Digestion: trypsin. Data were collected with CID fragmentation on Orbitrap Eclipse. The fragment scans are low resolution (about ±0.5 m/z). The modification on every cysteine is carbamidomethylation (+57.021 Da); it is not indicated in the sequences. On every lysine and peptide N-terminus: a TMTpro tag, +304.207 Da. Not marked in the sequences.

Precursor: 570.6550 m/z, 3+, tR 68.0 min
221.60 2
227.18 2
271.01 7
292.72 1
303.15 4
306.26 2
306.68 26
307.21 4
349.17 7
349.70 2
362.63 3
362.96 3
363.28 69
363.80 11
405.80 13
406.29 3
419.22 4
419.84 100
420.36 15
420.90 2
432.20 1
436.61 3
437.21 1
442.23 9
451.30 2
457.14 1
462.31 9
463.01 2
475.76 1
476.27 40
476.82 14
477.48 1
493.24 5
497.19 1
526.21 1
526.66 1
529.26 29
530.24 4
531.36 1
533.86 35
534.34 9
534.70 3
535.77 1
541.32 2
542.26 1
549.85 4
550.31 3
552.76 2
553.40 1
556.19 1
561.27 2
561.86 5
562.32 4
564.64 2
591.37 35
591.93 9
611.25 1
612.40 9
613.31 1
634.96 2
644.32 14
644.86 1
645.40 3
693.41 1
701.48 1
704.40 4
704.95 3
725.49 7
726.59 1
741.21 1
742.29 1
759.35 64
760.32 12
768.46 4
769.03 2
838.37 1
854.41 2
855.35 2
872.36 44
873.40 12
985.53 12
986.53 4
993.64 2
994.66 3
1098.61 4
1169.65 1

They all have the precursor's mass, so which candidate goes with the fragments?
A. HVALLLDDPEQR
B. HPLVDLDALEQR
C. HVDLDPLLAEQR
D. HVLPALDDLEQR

Select A (HVALLLDDPEQR).

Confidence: 99%
Matched peaks:
303.15  y2
529.26  y4
644.32  y5
759.35  y6
872.36  y7
985.53  y8
493.24  y8++
1098.61  y9
549.85  y9++
1169.65  y10
442.23  b1
221.60  b1++
612.40  b3
306.68  b3++
725.49  b4
363.28  b4++
419.84  b5++
476.27  b6++
533.86  b7++
591.37  b8++
704.40  b10++
768.46  b11++
854.41  y7-H2O
530.24  y4 isotope
613.31  b3 isotope
726.59  b4 isotope
760.32  y6 isotope
855.35  y7-H2O isotope
873.40  y7 isotope
986.53  y8 isotope